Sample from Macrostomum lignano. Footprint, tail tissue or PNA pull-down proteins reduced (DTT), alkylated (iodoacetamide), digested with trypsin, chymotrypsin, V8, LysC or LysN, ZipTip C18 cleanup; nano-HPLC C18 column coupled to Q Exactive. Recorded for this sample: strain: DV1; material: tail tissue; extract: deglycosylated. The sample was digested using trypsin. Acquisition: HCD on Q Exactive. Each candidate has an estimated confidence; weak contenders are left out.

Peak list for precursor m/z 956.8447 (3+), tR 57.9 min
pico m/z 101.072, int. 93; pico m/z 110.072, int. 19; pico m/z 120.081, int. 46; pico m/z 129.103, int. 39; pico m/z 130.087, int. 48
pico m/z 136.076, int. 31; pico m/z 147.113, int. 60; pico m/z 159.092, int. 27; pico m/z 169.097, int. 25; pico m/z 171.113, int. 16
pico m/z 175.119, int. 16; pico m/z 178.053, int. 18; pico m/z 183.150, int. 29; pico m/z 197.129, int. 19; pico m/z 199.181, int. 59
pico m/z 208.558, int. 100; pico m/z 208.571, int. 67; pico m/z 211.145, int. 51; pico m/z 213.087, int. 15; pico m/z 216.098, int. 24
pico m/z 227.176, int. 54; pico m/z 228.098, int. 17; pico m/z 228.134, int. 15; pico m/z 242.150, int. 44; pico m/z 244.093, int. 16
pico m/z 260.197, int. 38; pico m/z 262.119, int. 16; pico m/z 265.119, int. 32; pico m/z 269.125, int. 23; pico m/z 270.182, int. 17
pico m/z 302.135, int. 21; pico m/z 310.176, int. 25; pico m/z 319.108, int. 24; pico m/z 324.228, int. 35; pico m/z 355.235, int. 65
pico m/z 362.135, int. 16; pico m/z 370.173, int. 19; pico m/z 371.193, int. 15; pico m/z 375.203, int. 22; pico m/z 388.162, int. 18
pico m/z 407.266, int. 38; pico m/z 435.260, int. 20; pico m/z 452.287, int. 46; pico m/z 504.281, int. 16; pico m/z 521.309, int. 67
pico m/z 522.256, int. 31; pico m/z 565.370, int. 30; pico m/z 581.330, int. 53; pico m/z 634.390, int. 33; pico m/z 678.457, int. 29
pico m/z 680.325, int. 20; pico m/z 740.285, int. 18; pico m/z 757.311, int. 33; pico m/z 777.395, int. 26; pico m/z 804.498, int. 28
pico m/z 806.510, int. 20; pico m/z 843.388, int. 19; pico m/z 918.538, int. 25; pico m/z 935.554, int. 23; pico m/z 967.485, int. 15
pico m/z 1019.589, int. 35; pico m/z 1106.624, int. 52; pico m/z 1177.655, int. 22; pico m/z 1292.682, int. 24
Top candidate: ILQPLLQEPGNTGSQDASTNGLINFIK, probability 99%
Formula: C126H206N34O42; Precursor mass error: +3.3 ppm; Matched intensity: 68%; Cleavages seen: 18 of 26; Precursor neutral mass: 2867.512 Da
Peak identities:
mz,ion
147.113,y1
260.197,y2
407.266,y3
521.309,y4
634.390,y5
804.498,y7
918.538,y8
1019.589,y9
1106.624,y10
1177.655,y11
1292.682,y12
967.485,y19^2
227.176,b2
355.235,b3
452.287,b4
565.370,b5
678.457,b6
806.510,b7
935.554,b8
129.103,y1-18
130.087,y1-17
504.281,y4-17
435.260,b4-17
199.181,a2
171.113,int(GL)
183.150,int(PL-28)
211.145,int(PL)
216.098,int(NT)
228.134,int(IN)
242.150,int(LQ)
244.093,int(QD)
262.119,int(NF)
269.125,int(PGN)
324.228,int(PLL)
370.173,int(PGNT)
371.193,int(LQE)
375.203,int(INF)
581.330,int(PLLQE)
101.072,Q immonium
120.081,F immonium